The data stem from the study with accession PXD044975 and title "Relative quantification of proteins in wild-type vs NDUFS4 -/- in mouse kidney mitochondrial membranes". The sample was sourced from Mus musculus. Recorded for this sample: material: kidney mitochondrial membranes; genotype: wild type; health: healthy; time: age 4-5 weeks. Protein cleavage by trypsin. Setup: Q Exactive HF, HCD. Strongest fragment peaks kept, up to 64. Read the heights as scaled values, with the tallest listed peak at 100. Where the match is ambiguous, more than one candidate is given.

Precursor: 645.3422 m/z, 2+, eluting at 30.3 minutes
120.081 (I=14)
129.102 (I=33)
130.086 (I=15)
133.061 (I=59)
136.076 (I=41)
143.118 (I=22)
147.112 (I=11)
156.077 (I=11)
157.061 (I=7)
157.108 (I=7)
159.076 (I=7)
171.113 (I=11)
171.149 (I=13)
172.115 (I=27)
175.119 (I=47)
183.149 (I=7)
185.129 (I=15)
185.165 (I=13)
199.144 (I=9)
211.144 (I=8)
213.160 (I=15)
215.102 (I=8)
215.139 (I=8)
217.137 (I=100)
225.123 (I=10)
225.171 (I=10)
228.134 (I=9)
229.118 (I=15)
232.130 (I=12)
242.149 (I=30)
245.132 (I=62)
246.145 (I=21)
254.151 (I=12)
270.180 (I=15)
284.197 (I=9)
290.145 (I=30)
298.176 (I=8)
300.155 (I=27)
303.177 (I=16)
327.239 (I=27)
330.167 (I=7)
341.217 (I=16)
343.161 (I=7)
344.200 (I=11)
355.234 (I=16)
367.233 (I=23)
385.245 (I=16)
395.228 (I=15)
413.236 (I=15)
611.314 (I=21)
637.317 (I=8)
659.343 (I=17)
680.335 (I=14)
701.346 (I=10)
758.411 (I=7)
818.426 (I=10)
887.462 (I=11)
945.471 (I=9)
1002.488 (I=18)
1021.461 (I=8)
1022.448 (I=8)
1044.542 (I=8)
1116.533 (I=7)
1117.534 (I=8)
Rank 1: MLVQDKTEVLN 0.99
Modified residues: none
Chemical formula: C55H96N14O19S
Mass error: +0.1 ppm
Share of listed intensity explained: 30%
Bond coverage: 6 of 10
Species: Mus musculus
Precursor neutral mass: 1288.670 Da
Peptide ends: one end was not made by the enzyme
Peak identities: 133.061: y1 | 217.137: a2 | 228.134: y2-H2O | 229.118: y2-NH3 | 245.132: b2 | 246.145: y2 | 330.167: int TEV | 341.217: int LVQ | 343.161: int VQD | 344.200: b3 | 818.426: y7 | 945.471: b8 | 1044.542: b9